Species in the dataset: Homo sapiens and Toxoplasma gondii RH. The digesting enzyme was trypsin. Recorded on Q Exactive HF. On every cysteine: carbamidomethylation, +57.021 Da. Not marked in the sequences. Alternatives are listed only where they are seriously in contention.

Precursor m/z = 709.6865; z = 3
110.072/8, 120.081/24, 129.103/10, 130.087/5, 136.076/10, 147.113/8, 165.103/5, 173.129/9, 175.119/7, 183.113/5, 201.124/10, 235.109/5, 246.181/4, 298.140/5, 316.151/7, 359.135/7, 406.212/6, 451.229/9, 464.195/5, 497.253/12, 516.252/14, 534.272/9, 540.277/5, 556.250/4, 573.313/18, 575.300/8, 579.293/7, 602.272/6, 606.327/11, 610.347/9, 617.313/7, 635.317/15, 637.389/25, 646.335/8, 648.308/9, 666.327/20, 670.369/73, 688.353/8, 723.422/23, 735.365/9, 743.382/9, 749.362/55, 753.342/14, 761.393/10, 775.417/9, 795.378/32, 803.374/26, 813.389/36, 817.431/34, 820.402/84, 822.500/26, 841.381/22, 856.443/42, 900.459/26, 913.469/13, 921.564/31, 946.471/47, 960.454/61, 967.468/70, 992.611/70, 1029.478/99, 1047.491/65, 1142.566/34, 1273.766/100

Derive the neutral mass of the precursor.
2126.038 Da, found by subtracting 1.00728 from the m/z and multiplying the difference by 3.

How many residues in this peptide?
Number of residues: 19.

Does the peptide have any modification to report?
No modification to report.

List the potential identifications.
LAHEQSFFSLFANTQGMAK (firm, 99%)

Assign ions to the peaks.
Imm-H at 110.07 | Imm-F at 120.08 | y1-H2O+ at 129.10 | y1-NH3+ at 130.09 | y1+ at 147.11 | y2-NH3+ at 201.12 | int SF at 235.11 | y4+ at 406.21 | b4+ at 451.23 | y5+ at 534.27 | b5+ at 579.29 | y6-H2O+ at 617.31 | y6+ at 635.32 | b6-H2O+ at 648.31 | b6+ at 666.33 | y7+ at 749.36 | b7-H2O+ at 795.38 | y8-NH3+ at 803.37 | b7+ at 813.39 | y8+ at 820.40 | b8+ at 960.45 | y9+ at 967.47 | b9-H2O+ at 1029.48 | b9+ at 1047.49 | b10-H2O+ at 1142.57

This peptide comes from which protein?
Transmembrane protein (BN1205_006270, A0A0F7VED5, Toxoplasma gondii), residues 418 to 436; the same sequence is also encoded elsewhere (other genes: 1).

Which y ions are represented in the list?
y1, y4, y5, y6, y7, y8 and y9.

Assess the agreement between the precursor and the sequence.
The calculated value is m/z 709.6824, and the resulting error is +5.7 ppm.

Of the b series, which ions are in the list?
b4, b5, b6, b7, b8 and b9.